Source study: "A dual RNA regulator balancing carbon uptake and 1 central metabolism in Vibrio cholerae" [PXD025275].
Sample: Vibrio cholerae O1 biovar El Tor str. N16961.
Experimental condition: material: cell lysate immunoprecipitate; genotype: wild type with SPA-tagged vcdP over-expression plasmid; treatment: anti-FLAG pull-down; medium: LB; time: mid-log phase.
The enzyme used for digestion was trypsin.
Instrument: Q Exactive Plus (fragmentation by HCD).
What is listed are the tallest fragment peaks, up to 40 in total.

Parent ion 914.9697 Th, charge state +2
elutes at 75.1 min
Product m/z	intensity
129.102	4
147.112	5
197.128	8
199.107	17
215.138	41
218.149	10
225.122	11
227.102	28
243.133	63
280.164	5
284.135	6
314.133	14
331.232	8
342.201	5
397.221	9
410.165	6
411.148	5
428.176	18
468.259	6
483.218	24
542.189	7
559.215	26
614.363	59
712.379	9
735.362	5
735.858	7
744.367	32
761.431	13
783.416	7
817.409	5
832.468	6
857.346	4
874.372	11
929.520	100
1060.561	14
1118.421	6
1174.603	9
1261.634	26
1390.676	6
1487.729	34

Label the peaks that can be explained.
147.112: y1
218.149: y2
331.232: y3
614.363: y5
761.431: y6
832.468: y7
929.520: y8
1060.561: y9
1174.603: y10
1261.634: y11
1390.676: y12
1487.729: y13
744.367: y13++
243.133: b2
342.201: b3
129.102: y1-H2O
735.362: y13-H2O++
735.858: y13-NH3++
225.122: b2-H2O
215.138: a2
197.128: internal VP
199.107: internal PE-CO
227.102: internal PE
314.133: internal PES
397.221: internal PWL
428.176: internal PESN
468.259: internal PWLA
559.215: internal PESNM
712.379: internal PAFPWL

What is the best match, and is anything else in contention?
- ELVPESNMPAFPWLAK - 99%

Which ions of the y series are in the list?
y1, y2, y3, y5, y6, y7, y8, y9, y10, y11, y12 and y13.

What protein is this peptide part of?
Cytochrome c oxidase, subunit CcoO (VC_1441, Q9KS20), residues 135 to 150.